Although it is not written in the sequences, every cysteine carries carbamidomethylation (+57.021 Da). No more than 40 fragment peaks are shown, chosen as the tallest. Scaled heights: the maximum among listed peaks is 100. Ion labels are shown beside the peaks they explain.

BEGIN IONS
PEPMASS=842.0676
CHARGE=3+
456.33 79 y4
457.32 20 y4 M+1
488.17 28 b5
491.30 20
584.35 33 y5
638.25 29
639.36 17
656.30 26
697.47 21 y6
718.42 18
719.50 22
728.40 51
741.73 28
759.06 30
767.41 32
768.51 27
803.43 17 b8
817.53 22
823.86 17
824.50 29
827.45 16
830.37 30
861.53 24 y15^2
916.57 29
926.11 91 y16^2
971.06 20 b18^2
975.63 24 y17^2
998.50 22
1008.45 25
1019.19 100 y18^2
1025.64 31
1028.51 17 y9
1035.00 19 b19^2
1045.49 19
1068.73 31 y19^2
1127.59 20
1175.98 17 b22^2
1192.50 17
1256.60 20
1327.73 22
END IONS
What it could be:
1. SDSVVSVEN[Deamidated]GTFSWDSELQPALR | 75%
2. something else | 25%

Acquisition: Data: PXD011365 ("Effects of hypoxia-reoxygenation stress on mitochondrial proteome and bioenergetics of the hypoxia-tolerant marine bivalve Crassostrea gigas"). The material is from Magallana gigas. Digest: trypsin. Fragment masses are of low resolution, good to about 0.5 m/z.